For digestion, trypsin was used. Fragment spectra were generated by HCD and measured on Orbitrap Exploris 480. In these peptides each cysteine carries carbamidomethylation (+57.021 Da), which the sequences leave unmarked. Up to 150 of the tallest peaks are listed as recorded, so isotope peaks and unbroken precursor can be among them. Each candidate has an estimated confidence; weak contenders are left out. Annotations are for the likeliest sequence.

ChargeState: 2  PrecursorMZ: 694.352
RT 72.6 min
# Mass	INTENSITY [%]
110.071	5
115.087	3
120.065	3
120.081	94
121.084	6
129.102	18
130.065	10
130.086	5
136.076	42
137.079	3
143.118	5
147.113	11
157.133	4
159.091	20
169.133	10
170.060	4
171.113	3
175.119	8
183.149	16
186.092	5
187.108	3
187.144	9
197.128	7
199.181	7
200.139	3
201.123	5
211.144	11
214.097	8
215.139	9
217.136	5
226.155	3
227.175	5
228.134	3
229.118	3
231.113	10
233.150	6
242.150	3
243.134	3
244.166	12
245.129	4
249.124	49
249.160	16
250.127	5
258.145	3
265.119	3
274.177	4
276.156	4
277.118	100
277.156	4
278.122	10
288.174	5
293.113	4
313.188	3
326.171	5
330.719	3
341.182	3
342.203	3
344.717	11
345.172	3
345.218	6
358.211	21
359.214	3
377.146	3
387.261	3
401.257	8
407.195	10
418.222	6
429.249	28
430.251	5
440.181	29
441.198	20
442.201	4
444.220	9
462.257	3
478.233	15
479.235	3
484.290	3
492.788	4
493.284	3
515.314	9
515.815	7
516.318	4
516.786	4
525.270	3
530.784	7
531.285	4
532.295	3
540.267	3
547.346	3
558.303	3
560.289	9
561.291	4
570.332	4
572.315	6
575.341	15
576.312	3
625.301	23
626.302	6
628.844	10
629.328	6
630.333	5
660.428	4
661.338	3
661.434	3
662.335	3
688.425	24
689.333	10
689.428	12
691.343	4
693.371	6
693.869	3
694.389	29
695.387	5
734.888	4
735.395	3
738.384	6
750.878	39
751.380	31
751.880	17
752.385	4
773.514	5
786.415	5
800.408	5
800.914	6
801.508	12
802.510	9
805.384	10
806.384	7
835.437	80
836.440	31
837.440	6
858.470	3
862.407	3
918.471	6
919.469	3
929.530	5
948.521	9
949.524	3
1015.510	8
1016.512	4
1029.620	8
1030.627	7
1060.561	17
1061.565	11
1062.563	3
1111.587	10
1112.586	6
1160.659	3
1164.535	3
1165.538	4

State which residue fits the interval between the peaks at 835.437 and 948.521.
Here the gap is 113.084, a match for leucine or isoleucine (L/I) with its residue mass of 113.084.

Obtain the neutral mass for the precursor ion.
The m/z less the proton mass (1.00728), all multiplied by 2, is 1386.689 Da.

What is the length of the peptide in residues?
Peptide length = 11 residues.

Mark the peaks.
120.081 (imm(F)), 121.084 (imm(F) M+1), 129.102 (y1-H2O+), 130.086 (y1-NH3+), 136.076 (imm(Y)), 137.079 (imm(Y) M+1), 147.113 (y1+), 183.149 (IP-CO internal), 211.144 (IP internal), 249.124 (a2+), 249.160 (YI-CO internal), 250.127 (a2+ M+1), 258.145 (y2-H2O+), 265.119 (EY-CO internal), 276.156 (y2+), 277.118 (b2+), 277.156 (YI internal), 278.122 (b2+ M+1), 293.113 (EY internal), 358.211 (PIF internal), 359.214 (PIF internal M+1), 407.195 (y3+), 418.222 (y7++), 429.249 (PIFA internal), 430.251 (PIFA internal M+1), 440.181 (b3+), 478.233 (y4+), 479.235 (y4+ M+1), 560.289 (PIFAM internal), 561.291 (PIFAM internal M+1), 625.301 (y5+), 626.302 (y5+ M+1), 689.333 (PIFAME internal), 738.384 (y6+), 835.437 (y7+), 836.440 (y7+ M+1), 837.440 (y7+ M+2), 948.521 (y8+), 949.524 (y8+ M+1), 1111.587 (y9+), 1112.586 (y9+ M+1)

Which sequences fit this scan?
FEYIPIFAMEK (confident)

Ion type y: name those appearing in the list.
y1, y2, y3, y4, y5, y6, y7, y8 and y9.

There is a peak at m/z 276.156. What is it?
The peak at m/z 276.156 is the ion y2+, which here means the last 2 residues (EK), charge 1+.